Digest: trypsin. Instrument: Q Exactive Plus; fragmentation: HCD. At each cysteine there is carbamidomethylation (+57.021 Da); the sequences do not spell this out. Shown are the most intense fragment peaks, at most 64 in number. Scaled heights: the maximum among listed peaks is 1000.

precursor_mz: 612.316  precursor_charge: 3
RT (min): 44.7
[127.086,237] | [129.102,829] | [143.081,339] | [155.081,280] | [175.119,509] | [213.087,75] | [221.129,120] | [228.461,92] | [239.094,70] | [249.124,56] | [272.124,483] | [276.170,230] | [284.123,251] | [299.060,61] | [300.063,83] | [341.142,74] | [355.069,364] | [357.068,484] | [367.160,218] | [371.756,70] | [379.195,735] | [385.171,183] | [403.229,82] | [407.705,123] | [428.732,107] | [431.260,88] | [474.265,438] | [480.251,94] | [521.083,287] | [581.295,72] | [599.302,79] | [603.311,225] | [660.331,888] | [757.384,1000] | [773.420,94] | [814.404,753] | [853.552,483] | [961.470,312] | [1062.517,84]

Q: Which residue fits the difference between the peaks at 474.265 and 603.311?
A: Measured gap 129.046 versus residue mass 129.043: a match to glutamate (E).

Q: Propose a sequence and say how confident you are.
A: FKPDATLTFGPGEALDR
ID confidence: 0.99

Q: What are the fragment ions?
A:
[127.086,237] int GP-CO | [129.102,829] none | [143.081,339] none | [155.081,280] int GP | [175.119,509] y1 | [213.087,75] int PD | [221.129,120] int TF-CO | [228.461,92] none | [239.094,70] none | [249.124,56] int TF | [272.124,483] none | [276.170,230] b2 | [284.123,251] int PDA | [299.060,61] none | [300.063,83] none | [341.142,74] int GPGE | [355.069,364] none | [357.068,484] none | [367.160,218] none | [371.756,70] none | [379.195,735] y7 2+ | [385.171,183] int PDAT | [403.229,82] y3 | [407.705,123] y8 2+ | [428.732,107] b8-H2O 2+ | [431.260,88] none | [474.265,438] y4 | [480.251,94] none | [521.083,287] none | [581.295,72] none | [599.302,79] int PDATLT | [603.311,225] y5 | [660.331,888] b6 | [757.384,1000] y7 | [773.420,94] b7 | [814.404,753] y8 | [853.552,483] none | [961.470,312] y9 | [1062.517,84] y10

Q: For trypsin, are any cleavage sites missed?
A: Zero missed sites.

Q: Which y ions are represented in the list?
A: y1, y3, y4, y5, y7, y8, y9 and y10.